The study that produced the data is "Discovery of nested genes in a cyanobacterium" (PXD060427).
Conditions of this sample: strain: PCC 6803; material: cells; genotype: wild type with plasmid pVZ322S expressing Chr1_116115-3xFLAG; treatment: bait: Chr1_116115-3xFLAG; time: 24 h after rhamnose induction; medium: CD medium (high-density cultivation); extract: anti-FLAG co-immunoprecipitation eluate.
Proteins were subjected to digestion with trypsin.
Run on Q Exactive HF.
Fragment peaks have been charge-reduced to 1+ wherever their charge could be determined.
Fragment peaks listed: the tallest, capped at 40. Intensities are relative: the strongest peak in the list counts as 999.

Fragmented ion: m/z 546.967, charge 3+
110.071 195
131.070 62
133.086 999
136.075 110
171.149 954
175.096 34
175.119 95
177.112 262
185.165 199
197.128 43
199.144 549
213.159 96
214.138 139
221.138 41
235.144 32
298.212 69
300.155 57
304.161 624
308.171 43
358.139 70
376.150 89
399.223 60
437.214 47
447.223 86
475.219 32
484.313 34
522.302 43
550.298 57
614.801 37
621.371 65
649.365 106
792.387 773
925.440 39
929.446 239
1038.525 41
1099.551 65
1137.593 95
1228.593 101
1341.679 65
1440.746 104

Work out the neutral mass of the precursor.
It comes to 1637.879 Da, via (m/z − 1.00728) × 3.

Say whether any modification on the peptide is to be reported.
No, none to report.

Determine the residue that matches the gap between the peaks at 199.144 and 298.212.
Observed 99.068, residue mass 99.068, matched to valine (V).

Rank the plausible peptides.
VVVIEGLHPLYDER, 0.99

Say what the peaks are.
H immonium 110.07 | Y immonium 136.08 | a2 171.15 | y1 175.12 | internal VI-CO 185.17 | b2 199.14 | internal VI 213.16 | b3 298.21 | internal IEG 300.16 | y2 304.16 | internal GLH 308.17 | internal VIEG 399.22 | internal EGLH 437.21 | y10++ 614.80 | y6 792.39 | y7 929.45 | y9 1099.55 | y10 1228.59 | y11 1341.68 | y12 1440.75

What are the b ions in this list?
b2 and b3.